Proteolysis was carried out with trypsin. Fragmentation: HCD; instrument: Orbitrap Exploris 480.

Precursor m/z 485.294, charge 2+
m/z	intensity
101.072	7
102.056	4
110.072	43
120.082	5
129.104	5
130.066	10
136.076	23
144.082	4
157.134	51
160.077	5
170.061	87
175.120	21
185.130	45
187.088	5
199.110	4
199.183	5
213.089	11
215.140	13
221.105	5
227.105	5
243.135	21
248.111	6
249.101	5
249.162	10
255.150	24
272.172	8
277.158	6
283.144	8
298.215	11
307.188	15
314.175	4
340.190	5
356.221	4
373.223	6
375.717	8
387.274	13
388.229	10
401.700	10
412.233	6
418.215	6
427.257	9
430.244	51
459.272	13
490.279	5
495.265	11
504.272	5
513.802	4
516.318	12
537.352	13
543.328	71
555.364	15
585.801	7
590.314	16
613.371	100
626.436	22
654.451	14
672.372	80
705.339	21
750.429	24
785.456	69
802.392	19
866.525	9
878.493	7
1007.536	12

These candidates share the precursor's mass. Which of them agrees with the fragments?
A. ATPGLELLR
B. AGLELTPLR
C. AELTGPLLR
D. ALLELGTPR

Answer: D

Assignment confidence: firm, 99%
Peak annotations: 102.056 = E immonium, 157.134 = a2+, 175.120 = y1+, 185.130 = b2+, 255.150 = y2-NH3+, 272.172 = y2+, 298.215 = b3+, 356.221 = internal LLE, 373.223 = y3+, 412.233 = y4-H2O+, 427.257 = b4+, 430.244 = y4+, 543.328 = y5+, 672.372 = y6+, 785.456 = y7+
Another precursor seems to contribute: RLVVSVPDMAAAAR [z=3] - 459.272 = y5+, 555.364 = b5+, 590.314 = y6+, 705.339 = y7+, 802.392 = y8+